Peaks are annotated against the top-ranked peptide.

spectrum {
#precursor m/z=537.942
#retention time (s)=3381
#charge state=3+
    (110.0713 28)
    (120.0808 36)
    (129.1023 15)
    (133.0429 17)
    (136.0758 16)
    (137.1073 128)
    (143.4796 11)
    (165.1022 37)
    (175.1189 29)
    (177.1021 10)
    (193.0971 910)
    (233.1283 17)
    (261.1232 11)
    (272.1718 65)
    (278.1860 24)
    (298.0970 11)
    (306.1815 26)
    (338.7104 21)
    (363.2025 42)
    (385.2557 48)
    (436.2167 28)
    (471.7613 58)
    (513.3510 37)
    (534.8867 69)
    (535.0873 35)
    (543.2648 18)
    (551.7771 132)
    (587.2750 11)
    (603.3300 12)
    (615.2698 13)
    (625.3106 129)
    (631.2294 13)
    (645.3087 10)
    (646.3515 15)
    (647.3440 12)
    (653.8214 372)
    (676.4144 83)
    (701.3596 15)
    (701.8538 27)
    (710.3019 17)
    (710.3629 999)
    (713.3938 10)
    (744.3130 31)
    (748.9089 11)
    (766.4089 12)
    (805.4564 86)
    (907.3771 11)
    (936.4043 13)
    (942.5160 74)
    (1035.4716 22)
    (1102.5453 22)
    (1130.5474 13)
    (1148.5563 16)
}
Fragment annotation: -
ID: unknown
Precursor neutral mass: 1610.804 Da

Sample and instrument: Source species: Caenorhabditis elegans. The sample: treatment: BS3 cross-linking; dose: 0.5 mM BS3; extract: in-gel trypsin digest of cross-linked bands. The proteins underwent trypsin digestion. Acquired on Orbitrap Ascend.